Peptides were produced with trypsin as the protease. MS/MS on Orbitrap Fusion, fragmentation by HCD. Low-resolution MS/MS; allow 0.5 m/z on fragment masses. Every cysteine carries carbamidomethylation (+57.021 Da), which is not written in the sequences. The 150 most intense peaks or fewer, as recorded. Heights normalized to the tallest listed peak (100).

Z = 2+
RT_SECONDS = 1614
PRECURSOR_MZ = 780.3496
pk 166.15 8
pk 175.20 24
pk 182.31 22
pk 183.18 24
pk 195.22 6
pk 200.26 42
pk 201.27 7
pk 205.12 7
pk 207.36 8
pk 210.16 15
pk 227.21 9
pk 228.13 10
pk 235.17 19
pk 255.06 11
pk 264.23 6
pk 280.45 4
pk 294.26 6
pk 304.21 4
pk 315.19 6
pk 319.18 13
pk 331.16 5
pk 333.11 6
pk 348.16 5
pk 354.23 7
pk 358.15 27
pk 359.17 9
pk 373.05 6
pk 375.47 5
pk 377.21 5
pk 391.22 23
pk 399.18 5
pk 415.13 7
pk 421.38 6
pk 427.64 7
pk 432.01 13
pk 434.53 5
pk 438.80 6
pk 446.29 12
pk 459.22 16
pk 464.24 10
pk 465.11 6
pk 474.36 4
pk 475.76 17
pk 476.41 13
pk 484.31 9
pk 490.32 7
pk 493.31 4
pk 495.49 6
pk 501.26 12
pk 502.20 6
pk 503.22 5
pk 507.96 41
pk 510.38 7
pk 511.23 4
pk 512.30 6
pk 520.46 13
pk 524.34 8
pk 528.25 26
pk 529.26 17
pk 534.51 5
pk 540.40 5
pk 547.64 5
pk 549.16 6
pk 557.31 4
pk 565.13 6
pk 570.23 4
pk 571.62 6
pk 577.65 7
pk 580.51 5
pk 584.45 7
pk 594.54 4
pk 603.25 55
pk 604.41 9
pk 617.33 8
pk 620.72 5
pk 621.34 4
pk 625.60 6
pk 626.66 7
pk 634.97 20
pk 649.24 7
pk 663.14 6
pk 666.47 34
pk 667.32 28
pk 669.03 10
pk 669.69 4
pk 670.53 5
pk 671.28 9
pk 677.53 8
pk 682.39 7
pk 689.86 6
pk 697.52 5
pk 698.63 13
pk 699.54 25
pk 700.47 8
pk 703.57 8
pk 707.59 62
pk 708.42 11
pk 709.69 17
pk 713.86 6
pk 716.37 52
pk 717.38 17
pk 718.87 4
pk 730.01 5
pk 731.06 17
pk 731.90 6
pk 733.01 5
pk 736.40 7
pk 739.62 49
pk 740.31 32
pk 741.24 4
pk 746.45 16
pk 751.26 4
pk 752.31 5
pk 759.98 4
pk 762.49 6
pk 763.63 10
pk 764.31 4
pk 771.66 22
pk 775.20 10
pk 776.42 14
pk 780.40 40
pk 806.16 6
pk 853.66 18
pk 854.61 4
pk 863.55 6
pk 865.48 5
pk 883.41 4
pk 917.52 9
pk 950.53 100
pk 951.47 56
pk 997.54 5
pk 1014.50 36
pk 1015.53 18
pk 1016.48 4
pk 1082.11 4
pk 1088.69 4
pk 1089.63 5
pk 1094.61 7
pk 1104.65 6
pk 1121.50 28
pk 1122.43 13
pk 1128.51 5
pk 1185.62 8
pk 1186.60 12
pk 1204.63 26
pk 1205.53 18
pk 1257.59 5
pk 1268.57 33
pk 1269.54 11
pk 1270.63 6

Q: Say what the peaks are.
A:
y1 +R: 175.20
y2 +E: 304.21
y3 +S: 391.22
y5 +M[Oxidation]E: 667.32
y7 +HI: 917.52
y7 2+: 459.22
y8 +P: 1014.50
y8 2+: 507.96
y9 +N: 1128.51
y10 +G: 1185.62
y12 2+ +VM[Oxidation]: 716.37
b2 +QV: 228.13
b2-H2O: 210.16
b3-NH3: 358.15
b4-NH3: 415.13
b5-H2O: 528.25
a2: 200.26
precursor-H2O 2+: 771.66
b3-NH3 13C: 359.17
y8 13C: 1015.53

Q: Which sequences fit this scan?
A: QVM[Oxidation]GNPHIM[Oxidation]ESER (confidence 0.99)

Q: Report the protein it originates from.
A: Phycobilisome linker polypeptide (C7K08_00720, A0A2P7EIA9, Synechococcus lacustris), residues 309 to 321.

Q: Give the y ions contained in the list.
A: y1, y2, y3, y5, y7, y8, y9, y10 and y12.

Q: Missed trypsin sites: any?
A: No missed cleavages.